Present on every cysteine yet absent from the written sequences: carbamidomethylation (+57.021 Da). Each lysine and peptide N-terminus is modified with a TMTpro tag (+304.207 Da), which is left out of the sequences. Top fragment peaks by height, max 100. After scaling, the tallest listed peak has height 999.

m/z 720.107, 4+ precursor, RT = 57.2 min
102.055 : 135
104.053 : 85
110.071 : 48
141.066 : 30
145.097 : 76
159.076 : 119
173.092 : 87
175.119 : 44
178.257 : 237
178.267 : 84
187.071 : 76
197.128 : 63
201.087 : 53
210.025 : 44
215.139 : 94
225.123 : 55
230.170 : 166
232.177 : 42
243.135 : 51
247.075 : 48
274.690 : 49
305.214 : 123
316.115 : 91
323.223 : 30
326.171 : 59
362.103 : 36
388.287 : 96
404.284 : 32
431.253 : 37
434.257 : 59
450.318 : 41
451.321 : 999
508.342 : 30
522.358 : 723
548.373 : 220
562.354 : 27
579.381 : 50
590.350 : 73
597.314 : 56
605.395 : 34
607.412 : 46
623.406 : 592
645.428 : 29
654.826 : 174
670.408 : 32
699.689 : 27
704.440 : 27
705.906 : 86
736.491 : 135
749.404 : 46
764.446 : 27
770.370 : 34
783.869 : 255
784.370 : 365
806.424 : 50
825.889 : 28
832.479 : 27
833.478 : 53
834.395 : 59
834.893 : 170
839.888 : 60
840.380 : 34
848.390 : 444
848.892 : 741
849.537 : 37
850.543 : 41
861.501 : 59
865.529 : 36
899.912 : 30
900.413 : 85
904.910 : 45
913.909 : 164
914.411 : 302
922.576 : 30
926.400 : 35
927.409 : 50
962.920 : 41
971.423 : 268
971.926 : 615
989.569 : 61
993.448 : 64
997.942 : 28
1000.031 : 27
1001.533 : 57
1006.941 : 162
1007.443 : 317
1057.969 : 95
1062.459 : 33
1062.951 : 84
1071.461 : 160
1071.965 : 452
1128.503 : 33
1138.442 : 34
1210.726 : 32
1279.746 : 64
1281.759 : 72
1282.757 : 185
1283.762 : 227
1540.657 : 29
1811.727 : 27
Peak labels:
102.055,Imm-E
104.053,Imm-M
305.214,whole tag
316.115,int(N(+0.98)AE)
434.257,b(1)
451.321,y(1)
522.358,y(2)
597.314,b(7)²⁺
605.395,y(3)-H2O
623.406,y(3)
654.826,b(8)²⁺
736.491,y(4)
783.869,b(10)²⁺
784.370,b(10)²⁺ M+1
848.390,b(11)²⁺
848.892,b(11)²⁺ M+1
865.529,y(5)
904.910,b(12)-H2O²⁺
913.909,b(12)²⁺
914.411,b(12)²⁺ M+1
971.423,b(13)²⁺
971.926,b(13)²⁺ M+1
997.942,b(14)-H2O²⁺
1006.941,b(14)²⁺
1007.443,b(14)²⁺ M+1
1062.459,b(15)-H2O²⁺
1062.951,b(15)-NH3²⁺
1071.461,b(15)²⁺
Peptide: EMTERLEDEEEMN(+0.98)AELTAK
Est. probability: 0.98
Modifications: deamidation on N13
Calculated monoisotopic mass: 2876.3917 Da
Bond coverage: 12 of 18
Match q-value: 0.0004
Order not shown by the fragments: M2-E7

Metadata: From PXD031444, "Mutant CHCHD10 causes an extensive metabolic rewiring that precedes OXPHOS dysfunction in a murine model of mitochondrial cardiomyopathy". Sample from Mus musculus. Conditions of this sample: material: heart. The protease here was trypsin. Acquisition: HCD on Orbitrap Fusion Lumos.